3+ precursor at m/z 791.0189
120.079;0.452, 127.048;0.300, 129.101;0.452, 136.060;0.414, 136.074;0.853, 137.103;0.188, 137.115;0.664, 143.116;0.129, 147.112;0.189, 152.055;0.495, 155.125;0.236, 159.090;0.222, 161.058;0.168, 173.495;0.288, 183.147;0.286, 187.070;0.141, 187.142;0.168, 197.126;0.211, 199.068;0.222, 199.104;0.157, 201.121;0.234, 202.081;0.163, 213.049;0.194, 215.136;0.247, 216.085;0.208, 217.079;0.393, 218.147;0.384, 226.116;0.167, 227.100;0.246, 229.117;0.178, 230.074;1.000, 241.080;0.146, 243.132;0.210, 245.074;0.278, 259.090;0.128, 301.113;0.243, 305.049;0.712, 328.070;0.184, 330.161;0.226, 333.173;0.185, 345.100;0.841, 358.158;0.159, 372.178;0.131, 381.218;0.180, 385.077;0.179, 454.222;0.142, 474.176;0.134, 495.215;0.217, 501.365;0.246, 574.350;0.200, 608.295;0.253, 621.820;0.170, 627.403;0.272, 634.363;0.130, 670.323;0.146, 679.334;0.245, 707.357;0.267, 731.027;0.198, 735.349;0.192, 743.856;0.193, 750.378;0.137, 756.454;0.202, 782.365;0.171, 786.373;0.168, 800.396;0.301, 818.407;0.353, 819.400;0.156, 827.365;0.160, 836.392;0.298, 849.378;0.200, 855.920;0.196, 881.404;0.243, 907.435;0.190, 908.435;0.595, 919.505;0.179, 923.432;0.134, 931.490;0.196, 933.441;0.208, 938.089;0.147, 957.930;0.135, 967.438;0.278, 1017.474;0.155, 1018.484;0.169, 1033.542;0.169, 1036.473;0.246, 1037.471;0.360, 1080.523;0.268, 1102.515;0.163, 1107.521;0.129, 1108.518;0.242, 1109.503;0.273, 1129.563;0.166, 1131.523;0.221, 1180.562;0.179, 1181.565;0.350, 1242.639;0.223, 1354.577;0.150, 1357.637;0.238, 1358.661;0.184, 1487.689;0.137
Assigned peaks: y1-H2O = 129.101; y1 = 147.112; y2-NH3 = 201.121; a2 = 202.081; b2-NH3 = 213.049; y2 = 218.147; b2 = 230.074; b3-NH3 = 328.070; int. ISE = 330.161; y3 = 333.173; b3 = 345.100; int. LED = 358.158; y5 = 574.350; y11-H3PO4++ = 621.820; y12-H3PO4++ = 679.334; y13-H3PO4++ = 743.856; y7-H2O = 800.396; y7 = 818.407; y7 isotope = 819.400; y14++ = 849.378; y16-H3PO4++ = 908.435; y8 = 931.490; y10-H3PO4 = 1129.563; y11-H3PO4 = 1242.639; y12-H3PO4 = 1357.637; y12-H3PO4 isotope = 1358.661
Best candidate: NDDISELEDLS[Phospho]ELEDLKDAK
Reliability: 0.99
Mods: phosphorylation on S11 | Molecular formula: C95H156N23O45P | Precursor mass error: -0.6 ppm | Explained intensity: 30% | Bonds covered: 9 of 19 | Order not fixed by the main ion series: N1-D2, I4-E6, L7-E12, E14-D15, L16-K17

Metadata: The sample originates from Homo sapiens. Instrument: Orbitrap Fusion.